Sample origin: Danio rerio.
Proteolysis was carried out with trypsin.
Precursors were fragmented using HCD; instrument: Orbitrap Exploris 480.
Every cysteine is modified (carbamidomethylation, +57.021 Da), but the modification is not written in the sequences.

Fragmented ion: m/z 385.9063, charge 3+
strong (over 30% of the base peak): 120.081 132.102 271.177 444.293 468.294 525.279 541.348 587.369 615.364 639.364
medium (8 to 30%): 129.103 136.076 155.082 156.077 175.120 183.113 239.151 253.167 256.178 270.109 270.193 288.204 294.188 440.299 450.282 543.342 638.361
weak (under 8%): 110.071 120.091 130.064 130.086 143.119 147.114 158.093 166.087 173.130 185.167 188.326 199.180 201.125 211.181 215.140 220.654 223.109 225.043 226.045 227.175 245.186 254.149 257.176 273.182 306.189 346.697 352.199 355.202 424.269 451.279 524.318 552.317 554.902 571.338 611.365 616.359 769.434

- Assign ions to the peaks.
  F immonium 120.081, internal-PG 155.082, y1-NH3 158.093, y1 175.120, b2-NH3 253.167, internal-PGV 254.149, b2 270.193, y5²⁺ 271.177, y2 288.204, a4 440.299, y4 444.293, b4-H2O 450.282, b4 468.294, y5-NH3 524.318, y5 541.348, a5 587.369, b5 615.364, b7 769.434

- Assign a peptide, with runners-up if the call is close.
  {"LRPTFPGVIR": 0.99}